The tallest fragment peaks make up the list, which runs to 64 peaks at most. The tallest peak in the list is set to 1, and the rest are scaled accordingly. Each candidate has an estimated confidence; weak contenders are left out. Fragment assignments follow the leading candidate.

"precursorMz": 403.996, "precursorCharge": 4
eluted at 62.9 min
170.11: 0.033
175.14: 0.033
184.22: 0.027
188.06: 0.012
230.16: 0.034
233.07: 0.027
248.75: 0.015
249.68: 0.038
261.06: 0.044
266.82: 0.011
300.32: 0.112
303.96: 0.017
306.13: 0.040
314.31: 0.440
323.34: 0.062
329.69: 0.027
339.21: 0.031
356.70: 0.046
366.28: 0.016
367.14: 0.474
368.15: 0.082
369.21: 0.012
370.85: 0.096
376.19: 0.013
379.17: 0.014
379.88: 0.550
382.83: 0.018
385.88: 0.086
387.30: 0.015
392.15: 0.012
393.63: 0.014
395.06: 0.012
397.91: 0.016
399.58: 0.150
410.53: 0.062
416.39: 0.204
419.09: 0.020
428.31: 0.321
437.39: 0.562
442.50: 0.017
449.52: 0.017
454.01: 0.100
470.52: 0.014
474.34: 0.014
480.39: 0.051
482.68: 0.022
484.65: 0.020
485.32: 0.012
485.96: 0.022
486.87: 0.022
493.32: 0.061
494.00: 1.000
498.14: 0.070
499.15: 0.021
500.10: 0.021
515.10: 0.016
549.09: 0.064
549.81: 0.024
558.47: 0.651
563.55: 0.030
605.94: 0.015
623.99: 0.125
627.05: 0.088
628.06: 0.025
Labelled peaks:
175.14: y1 +R
379.88: y4^2+ +IIK[TMT6plex]
437.39: y5^2+ +D
494.00: y6^2+ +I
558.47: y7^2+ +E
623.99: y8^2+ +M
416.39: y8^3+
367.14: b1 +[TMT6plex]-H
498.14: b2 +M
627.05: b3 +E
314.31: b3^2+
370.85: b4^2+ +I
428.31: b5^2+ +D
339.21: a1
399.58: parent-18^4+
368.15: b1 isotope
499.15: b2 isotope
628.06: b3 isotope
Rank 1: [TMT6plex]-HMEIDIIK[TMT6plex]R (high)
Chemical formula: C66[13C]8H127N17[15N]2O18S
Bond coverage: 6 of 8
Protein: Vacuolar protein sorting-associated protein 26B (Vps26b, Q8C0E2)
Precursor neutral mass: 1611.955 Da
Order not fixed by the main ion series: I6-K8

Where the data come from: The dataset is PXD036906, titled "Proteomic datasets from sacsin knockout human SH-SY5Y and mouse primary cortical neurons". Sampled organism(s): Mus musculus. Digestion was done with trypsin. The data were collected using CID fragmentation. Fragment m/z values are accurate only to about 0.5.